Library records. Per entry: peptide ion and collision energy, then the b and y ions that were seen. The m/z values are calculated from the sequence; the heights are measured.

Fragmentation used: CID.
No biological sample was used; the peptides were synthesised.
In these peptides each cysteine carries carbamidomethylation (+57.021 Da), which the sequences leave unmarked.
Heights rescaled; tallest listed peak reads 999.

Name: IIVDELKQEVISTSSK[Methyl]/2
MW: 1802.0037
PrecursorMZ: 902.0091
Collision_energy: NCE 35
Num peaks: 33
326.244 20 b3
335.193 40 y3
436.240 60 y4
441.271 30 b4
470.279 10 b8^2+
523.272 310 y5
560.814 40 y10^2+
570.313 190 b5
584.335 60 b10^2+
617.356 60 y11^2+
636.356 260 y6
681.877 100 y12^2+
683.397 120 b6
684.393 20 b12^2+
735.425 260 y7
739.391 210 y13^2+
788.925 579 y14^2+
811.492 70 b7
845.467 120 y15^2+
864.467 430 y8
939.551 130 b8
992.526 999 y9
1068.594 120 b9
1120.621 719 y10
1167.662 100 b10
1233.705 360 y11
1280.746 160 b11
1362.747 100 y12
1367.778 40 b12
1468.826 20 b13
1477.774 130 y13
1555.858 20 b14
1576.843 90 y14

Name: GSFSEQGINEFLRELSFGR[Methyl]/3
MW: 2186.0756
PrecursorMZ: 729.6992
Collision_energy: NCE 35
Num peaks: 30
292.129 10 b3
379.161 30 b4
393.224 90 y3
439.746 90 y7^2+
480.257 300 y4
496.288 50 y8^2+
508.204 60 b5
569.822 60 y9^2+
593.341 70 y5
634.343 80 y10^2+
636.262 110 b6
691.365 230 y11^2+
693.284 60 b7
722.383 40 y6
747.907 130 y12^2+
776.418 999 y13^2+
797.878 110 b14^2+
806.368 50 b8
840.447 839 y14^2+
854.420 230 b15^2+
897.936 120 b16^2+
904.968 390 y15^2+
920.411 20 b9
948.484 699 y16^2+
971.471 30 b17^2+
991.568 20 y8
999.981 10 b18^2+
1022.018 100 y17^2+
1049.453 10 b10
1309.606 20 b12

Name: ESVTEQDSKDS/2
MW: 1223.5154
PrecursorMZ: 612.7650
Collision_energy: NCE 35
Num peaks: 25
217.082 30 b2
221.077 150 y2
316.150 10 b3
340.148 10 y6^2+
349.172 170 y3
404.670 20 y7^2+
417.198 40 b4
436.204 160 y4
455.193 110 y8^2+
502.730 40 b9^2+
504.728 80 y9^2+
546.241 90 b5
548.244 60 y10^2+
551.231 669 y5
560.244 999 b10^2+
674.299 40 b6
679.289 320 y6
789.326 100 b7
808.332 210 y7
876.358 90 b8
909.380 340 y8
1004.453 260 b9
1008.448 70 y9
1095.480 20 y10
1119.480 20 b10

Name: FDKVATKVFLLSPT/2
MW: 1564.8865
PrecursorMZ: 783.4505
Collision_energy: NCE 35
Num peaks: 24
304.150 280 y3
391.198 50 b3
417.234 20 y4
490.266 180 b4
530.318 70 y5
561.303 150 b5
575.337 40 b10^2+
631.879 430 b11^2+
652.403 280 y12^2+
662.351 130 b6
675.395 519 b12^2+
677.387 110 y6
709.916 100 y13^2+
723.921 310 b13^2+
790.446 60 b7
889.514 200 b8
904.550 100 y8
1005.598 160 y9
1036.583 220 b9
1076.635 300 y10
1149.667 260 b10
1175.703 140 y11
1262.751 969 b11
1349.783 999 b12

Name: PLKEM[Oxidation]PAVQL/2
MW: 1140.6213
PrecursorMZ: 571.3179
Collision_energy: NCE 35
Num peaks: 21
211.144 80 b2
260.160 190 y2
339.239 80 b3
356.689 20 b6^2+
359.229 70 y3
392.207 30 b7^2+
441.741 120 b8^2+
466.250 40 y8^2+
468.282 90 b4
505.771 999 b9^2+
522.792 20 y9^2+
527.319 490 y5
615.317 410 b5
674.354 70 y6
712.370 10 b6
783.407 110 b7
803.397 30 y7
882.475 569 b8
931.492 160 y8
1010.534 20 b9
1044.576 20 y9